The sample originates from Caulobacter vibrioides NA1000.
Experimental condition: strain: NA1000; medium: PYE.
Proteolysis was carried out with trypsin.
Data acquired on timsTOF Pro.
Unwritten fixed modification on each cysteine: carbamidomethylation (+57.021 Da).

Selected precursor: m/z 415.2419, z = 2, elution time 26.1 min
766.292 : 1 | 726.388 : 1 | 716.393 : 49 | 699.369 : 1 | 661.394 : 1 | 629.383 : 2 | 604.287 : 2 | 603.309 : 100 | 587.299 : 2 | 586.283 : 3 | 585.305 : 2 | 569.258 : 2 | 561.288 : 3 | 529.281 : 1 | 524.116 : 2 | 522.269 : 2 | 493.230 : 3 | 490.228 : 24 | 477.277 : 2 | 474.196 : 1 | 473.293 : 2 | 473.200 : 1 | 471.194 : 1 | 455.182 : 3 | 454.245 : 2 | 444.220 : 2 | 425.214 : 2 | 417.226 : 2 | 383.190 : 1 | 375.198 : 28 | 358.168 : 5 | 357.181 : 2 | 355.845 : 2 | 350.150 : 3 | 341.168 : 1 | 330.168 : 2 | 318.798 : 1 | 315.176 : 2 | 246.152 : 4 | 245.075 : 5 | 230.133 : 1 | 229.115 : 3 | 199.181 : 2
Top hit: ILIDEAR
Est. probability: 80%
Competing matches: LLIDEAR (20%)
Leucine and isoleucine cannot be told apart here.
Observed mass: 828.469 Da
Ions assigned for the leading candidate: 375.198 -> y3 +EAR; 490.228 -> y4 +D; 603.309 -> y5 +I; 716.393 -> y6 +L; 358.168 -> y3-NH3; 473.200 -> y4-NH3; 586.283 -> y5-NH3; 699.369 -> y6-NH3; 199.181 -> a2; 245.075 -> internal DE